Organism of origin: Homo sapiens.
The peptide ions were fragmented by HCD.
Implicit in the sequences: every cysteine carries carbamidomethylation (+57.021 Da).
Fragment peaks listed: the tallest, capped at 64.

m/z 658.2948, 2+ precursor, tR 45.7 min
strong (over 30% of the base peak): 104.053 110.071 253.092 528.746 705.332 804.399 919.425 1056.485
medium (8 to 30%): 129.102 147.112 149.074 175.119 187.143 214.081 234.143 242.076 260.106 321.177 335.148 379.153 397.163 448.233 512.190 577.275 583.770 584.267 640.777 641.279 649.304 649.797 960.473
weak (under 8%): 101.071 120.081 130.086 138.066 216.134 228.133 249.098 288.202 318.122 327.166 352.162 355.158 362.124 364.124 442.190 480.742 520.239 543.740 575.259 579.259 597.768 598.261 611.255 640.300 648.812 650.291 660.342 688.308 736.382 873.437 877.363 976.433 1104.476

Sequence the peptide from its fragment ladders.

At charge 2+, a precursor m/z of 658.2948 gives a neutral mass of 1314.575 Da.

Reading the y ions from the C-terminus, with water plus a proton (19.018) as the start:
y1 175.119: +156.101 = R
y2 335.148: +160.029 = C(+57.02)
y3 448.233: +113.085 = L/I
y4 577.275: +129.042 = E
y5 705.332: +128.057 = Q
y6 804.399: +99.067 = V
y7 919.425: +115.026 = D
y8 1056.485: +137.060 = H
Gap between the last y ion and the whole peptide (MH+): 259.10 = a gap that could be C(+57.02) + V, or M + Q

b ladder, read from the N-terminal end, beginning with a proton (1.007):
b2 260.106: +259.099 = a gap that could be C(+57.02) + V, or M + Q
b3 397.163: +137.057 = H
b4 512.190: +115.027 = D
b5 611.255: +99.065 = V

These singly charged ions give only part of the sequence: [259.099 Da]HDVQELCR. Mass does not tell L from I, so L stands for either.

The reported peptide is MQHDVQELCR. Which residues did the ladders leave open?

MQ weighs 259.099, for the gap of 259.099.
Its calculated mass is 1314.581 Da, and the precursor gives 1314.575.

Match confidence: firm
Annotation:
y1 175.12
y2 335.15
y3 448.23
y4 577.28
y5 705.33
y6 804.40
y7 919.43
y8 1056.49
y8^2 528.75
b2 260.11
b3 397.16
b4 512.19
b5 611.26
y2-NH3 318.12
y5-NH3 688.31
y8-NH3^2 520.24
y9-H2O^2 583.77
y9-NH3^2 584.27
b3-H2O 379.15
int VQ 228.13
int HD 253.09
int HDV 352.16
imm. Q 101.07
imm. M 104.05
imm. H 110.07